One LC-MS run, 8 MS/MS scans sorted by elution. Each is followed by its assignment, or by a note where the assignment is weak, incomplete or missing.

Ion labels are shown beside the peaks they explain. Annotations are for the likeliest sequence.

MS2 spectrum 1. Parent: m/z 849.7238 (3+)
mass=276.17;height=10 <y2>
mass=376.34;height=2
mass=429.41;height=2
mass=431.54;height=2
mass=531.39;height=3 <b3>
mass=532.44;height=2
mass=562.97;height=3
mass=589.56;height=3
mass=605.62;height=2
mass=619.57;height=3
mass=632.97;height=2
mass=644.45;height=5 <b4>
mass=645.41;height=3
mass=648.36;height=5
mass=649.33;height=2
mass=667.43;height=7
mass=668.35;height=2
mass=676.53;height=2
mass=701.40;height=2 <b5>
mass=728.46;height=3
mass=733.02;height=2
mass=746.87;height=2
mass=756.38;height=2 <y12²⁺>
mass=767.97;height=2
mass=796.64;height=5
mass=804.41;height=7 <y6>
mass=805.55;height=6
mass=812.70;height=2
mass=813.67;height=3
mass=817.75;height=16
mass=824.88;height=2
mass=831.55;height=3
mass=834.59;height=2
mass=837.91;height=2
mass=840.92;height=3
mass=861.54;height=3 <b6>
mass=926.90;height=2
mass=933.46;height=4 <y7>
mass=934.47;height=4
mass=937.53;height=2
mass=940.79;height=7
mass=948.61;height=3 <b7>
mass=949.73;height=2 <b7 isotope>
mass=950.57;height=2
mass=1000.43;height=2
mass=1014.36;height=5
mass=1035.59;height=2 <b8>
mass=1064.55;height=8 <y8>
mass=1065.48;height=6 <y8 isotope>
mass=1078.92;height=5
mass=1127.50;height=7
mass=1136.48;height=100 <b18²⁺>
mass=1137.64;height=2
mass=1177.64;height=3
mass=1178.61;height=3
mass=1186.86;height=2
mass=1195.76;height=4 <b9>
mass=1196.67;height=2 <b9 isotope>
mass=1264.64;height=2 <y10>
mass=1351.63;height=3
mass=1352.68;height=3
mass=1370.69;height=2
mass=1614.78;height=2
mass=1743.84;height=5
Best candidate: [TMT6plex]-SLTIGC[Carbamidomethyl]SSC[Carbamidomethyl]SSLMEHFEDTR with an M+1 precursor - confident
Molecular formula: C101[13C]4H169N28[15N]O38S3
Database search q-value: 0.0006

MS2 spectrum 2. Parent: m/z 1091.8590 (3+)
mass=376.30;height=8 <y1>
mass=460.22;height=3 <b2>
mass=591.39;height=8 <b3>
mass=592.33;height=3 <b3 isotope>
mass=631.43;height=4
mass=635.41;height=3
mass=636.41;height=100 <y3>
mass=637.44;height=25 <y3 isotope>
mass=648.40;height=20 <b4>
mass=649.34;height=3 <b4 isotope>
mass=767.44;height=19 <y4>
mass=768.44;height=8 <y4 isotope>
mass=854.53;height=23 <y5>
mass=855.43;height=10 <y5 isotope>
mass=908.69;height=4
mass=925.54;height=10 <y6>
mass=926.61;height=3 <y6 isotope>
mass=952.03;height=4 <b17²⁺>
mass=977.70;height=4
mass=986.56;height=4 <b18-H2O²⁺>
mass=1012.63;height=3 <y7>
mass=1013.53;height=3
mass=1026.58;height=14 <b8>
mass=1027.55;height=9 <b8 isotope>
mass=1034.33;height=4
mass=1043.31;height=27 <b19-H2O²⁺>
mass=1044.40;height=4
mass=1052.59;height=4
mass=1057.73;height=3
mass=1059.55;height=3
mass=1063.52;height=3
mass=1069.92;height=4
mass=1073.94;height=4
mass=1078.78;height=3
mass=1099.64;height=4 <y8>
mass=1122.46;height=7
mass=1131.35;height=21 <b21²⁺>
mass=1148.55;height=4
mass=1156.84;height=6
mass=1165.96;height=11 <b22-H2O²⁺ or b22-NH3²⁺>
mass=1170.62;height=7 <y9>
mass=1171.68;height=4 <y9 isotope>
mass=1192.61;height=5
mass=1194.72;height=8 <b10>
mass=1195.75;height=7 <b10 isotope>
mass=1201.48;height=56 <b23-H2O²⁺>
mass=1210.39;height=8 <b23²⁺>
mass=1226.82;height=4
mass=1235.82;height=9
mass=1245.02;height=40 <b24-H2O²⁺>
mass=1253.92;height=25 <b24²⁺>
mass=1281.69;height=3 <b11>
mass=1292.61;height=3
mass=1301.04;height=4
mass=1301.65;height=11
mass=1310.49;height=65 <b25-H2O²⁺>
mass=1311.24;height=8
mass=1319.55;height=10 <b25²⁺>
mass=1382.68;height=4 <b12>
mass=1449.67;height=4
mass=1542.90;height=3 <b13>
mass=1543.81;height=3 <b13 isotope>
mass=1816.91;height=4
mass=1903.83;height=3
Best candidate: [TMT6plex]-TEMGPPPSPASTC[Carbamidomethyl]SDASSIASSASMPYK[TMT6plex] with an M+1 precursor - confident
Molecular formula: C132[13C]8H224N32[15N]2O49S3
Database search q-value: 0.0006

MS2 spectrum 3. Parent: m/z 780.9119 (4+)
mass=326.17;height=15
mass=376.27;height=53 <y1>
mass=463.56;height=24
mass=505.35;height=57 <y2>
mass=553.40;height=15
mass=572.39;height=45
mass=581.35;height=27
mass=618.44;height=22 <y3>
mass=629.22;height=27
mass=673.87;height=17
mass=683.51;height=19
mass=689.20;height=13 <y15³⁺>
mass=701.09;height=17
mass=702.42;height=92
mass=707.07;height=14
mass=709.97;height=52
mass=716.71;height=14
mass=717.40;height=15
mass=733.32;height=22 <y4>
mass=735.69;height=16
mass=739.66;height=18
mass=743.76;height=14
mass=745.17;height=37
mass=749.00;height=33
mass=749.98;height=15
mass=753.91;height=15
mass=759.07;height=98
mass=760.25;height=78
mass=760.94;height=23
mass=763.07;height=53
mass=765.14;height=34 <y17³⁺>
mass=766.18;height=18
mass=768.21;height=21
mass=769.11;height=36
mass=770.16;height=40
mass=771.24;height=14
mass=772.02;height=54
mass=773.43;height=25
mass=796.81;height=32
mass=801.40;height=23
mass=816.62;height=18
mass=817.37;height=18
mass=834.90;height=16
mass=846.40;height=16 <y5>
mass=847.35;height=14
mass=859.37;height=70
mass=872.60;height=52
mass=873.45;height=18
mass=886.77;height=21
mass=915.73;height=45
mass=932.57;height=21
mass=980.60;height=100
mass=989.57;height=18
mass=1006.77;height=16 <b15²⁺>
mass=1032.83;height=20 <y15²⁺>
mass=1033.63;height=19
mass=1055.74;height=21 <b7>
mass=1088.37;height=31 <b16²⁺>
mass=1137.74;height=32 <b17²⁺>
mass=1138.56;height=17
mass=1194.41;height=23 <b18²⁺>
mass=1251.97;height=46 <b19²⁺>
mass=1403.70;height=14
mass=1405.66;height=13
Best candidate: [TMT6plex]-QENILVEPDTDEQRDYVIDLEK[TMT6plex] with an M+1 precursor - fairly confident
Molecular formula: C130[13C]8H221N31[15N]2O48
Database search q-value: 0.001

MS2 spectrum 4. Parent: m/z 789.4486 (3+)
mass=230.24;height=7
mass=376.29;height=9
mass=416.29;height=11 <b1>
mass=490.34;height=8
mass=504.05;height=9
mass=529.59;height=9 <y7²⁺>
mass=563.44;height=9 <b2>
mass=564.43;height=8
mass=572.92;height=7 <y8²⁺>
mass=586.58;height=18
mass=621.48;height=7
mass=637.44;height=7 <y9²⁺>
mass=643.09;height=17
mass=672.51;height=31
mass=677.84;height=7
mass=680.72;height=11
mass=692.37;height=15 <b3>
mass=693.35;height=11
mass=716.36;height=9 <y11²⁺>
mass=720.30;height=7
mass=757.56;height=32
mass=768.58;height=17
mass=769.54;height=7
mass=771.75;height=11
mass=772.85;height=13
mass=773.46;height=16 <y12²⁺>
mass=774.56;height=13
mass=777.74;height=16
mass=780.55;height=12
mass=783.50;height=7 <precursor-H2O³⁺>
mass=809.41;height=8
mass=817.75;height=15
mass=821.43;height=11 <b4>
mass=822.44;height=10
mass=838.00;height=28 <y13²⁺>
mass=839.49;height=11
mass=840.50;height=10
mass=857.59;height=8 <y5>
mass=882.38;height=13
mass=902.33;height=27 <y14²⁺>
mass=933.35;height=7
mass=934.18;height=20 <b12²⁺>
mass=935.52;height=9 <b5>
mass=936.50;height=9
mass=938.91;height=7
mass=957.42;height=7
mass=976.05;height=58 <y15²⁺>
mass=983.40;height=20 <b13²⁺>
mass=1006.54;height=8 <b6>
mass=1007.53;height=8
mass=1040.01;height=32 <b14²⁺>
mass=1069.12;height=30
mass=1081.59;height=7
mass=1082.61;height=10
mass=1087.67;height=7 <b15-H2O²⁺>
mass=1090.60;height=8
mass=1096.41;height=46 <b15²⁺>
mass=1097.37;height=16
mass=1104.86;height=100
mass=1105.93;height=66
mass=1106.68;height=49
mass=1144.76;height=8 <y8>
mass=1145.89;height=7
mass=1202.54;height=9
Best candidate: [TMT6plex]-WFEENASQ[Deamidated]STVK[TMT6plex]VLIR - tentative or [TMT6plex]-WFEEN[Deamidated]ASQSTVK[TMT6plex]VLIR - doubtful or [TMT6plex]-WFEENASQSTVK[TMT6plex]VLIR with an M+1 precursor - doubtful
Deamidation and a 13C precursor both add about 1 Da.

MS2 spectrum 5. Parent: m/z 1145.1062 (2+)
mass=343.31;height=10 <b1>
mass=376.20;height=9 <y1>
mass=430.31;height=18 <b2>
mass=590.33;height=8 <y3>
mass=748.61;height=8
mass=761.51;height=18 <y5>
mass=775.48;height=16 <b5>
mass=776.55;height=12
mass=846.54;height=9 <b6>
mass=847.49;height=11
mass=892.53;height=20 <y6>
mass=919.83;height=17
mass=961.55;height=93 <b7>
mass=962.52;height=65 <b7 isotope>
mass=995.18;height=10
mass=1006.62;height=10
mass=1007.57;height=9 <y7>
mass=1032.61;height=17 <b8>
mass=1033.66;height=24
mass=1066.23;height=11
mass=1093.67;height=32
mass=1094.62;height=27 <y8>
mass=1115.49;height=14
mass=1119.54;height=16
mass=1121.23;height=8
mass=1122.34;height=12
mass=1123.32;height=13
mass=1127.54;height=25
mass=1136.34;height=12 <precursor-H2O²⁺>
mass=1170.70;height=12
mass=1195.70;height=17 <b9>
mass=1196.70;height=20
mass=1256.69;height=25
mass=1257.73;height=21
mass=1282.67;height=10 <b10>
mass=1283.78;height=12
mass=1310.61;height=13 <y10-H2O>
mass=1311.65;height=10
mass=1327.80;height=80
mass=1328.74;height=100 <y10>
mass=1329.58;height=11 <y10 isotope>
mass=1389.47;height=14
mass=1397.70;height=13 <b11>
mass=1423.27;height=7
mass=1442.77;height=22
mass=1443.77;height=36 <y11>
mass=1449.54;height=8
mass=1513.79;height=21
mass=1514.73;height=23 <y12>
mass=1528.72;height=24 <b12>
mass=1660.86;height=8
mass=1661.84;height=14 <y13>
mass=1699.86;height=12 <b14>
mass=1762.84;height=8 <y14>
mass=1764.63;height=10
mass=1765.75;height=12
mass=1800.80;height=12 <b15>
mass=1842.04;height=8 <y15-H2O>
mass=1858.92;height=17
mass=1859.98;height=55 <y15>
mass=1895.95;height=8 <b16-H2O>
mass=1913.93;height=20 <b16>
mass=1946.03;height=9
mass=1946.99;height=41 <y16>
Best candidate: [TMT6plex]-ISPTFADAYSN[Deamidated]MGNTLK[TMT6plex] - fairly confident
Molecular formula: C96[13C]8H163N21[15N]2O32S

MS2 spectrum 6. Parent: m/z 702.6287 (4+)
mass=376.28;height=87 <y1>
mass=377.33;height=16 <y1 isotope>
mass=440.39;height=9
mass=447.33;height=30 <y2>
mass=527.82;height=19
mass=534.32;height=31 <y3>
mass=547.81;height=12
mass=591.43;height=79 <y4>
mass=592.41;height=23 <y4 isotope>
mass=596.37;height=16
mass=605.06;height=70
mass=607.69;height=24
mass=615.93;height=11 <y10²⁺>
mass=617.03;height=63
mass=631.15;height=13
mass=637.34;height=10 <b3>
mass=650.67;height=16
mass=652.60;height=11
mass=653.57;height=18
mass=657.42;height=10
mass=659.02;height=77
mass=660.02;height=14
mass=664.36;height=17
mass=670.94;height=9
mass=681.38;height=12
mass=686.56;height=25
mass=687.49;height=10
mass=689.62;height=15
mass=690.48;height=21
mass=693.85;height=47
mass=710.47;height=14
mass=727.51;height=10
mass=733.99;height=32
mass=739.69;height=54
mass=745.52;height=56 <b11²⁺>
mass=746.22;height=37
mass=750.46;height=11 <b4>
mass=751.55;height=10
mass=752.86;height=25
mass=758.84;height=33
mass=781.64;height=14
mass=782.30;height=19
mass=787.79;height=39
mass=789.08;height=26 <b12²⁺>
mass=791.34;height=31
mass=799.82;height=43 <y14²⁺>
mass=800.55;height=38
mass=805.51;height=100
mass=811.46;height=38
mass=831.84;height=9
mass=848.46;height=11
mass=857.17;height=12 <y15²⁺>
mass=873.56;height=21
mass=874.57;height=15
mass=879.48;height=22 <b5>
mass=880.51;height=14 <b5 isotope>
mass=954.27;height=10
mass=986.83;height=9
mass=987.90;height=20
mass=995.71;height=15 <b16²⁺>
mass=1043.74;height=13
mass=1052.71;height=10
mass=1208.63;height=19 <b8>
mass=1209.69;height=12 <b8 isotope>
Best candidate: [TMT6plex]-DYEIESQNPLASPTNTLLGSAK[TMT6plex] with an M+1 precursor - confident
Molecular formula: C117[13C]8H202N28[15N]2O42
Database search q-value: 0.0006

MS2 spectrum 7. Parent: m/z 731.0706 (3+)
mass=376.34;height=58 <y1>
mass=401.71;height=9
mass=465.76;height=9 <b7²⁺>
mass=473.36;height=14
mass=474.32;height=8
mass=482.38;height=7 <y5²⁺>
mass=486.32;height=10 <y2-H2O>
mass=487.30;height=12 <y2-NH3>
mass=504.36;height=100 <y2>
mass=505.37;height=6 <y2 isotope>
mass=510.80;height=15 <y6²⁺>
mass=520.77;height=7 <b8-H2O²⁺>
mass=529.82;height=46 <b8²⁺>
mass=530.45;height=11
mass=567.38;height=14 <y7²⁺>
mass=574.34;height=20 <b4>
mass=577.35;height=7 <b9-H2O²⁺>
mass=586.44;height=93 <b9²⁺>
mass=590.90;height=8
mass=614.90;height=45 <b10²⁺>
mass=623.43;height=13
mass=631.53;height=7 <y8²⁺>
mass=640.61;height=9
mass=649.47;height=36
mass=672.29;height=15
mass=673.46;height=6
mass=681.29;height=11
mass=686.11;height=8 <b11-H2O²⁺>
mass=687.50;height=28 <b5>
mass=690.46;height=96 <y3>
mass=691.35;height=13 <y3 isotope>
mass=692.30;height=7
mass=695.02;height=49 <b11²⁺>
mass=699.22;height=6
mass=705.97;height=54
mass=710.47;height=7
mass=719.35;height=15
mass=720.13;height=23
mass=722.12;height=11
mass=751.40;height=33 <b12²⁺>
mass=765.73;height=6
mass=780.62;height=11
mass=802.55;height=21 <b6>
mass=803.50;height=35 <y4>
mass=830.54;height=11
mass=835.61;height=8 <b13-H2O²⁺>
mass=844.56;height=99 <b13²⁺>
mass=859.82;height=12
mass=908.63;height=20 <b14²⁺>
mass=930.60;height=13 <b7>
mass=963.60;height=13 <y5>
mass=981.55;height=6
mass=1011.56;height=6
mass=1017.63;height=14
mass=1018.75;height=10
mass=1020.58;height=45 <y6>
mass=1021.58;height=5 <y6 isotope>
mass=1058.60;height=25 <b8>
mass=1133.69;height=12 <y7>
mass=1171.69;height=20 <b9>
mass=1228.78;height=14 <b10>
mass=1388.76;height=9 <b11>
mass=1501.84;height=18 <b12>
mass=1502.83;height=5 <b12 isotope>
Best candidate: [TMT6plex]-GSTVLDQQLGC[Carbamidomethyl]LWQK[TMT6plex] - confident
Molecular formula: C91[13C]8H161N23[15N]2O28S
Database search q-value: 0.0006

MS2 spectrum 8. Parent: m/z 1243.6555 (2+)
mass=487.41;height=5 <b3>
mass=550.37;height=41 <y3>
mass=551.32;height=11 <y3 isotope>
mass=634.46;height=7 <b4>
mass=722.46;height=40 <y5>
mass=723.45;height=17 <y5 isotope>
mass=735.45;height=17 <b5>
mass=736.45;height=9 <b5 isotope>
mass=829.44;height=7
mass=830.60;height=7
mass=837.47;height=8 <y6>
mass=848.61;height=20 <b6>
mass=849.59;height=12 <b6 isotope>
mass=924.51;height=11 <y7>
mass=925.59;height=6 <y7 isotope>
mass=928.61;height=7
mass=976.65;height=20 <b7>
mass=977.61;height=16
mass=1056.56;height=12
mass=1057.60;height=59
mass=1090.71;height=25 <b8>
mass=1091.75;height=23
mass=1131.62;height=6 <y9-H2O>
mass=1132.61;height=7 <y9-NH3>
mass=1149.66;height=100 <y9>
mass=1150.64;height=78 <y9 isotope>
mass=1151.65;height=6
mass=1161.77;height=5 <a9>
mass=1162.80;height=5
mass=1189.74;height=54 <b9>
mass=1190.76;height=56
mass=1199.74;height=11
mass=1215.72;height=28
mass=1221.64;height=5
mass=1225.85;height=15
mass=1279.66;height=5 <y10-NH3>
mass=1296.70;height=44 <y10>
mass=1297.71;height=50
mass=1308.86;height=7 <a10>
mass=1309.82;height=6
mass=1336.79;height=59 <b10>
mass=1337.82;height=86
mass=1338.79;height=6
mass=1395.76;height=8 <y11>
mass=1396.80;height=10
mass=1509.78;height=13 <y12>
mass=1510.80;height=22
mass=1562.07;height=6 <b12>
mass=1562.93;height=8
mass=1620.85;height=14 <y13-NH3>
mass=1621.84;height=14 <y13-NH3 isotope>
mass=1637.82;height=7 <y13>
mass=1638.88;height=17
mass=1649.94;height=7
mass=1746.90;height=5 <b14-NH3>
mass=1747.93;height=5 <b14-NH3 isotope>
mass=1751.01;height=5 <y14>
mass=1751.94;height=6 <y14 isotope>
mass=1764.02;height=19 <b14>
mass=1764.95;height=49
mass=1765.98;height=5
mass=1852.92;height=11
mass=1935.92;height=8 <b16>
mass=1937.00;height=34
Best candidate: [TMT6plex]-IGSFTIQNVFPQSDGDSSK[TMT6plex] with an M+1 precursor - fairly confident or [TMT6plex]-IGSFTIQN[Deamidated]VFPQSDGDSSK[TMT6plex] - doubtful
Deamidation and a 13C precursor both add about 1 Da.
Molecular formula: C104[13C]8H175N25[15N]2O36
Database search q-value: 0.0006

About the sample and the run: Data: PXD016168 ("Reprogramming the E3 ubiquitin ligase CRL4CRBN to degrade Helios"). Biological source: Homo sapiens. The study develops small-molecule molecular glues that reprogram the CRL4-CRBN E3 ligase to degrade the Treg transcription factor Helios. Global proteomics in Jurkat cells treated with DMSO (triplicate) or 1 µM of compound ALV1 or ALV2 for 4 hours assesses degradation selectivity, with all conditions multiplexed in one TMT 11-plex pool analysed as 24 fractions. Recorded for this sample: run type: fraction series; strain: Jurkat; material: cells; health: T-cell acute lymphoblastic leukemia cell line; time: 4 hours; tmt channels: vehicle (DMSO) x3, ALV1 1 µM, ALV2 1 µM; fraction: 8. The proteins underwent trypsin digestion. The fragmentation method was CID, and the measurements were made on Orbitrap Fusion Lumos. The fragment scans are low resolution (about ±0.5 m/z).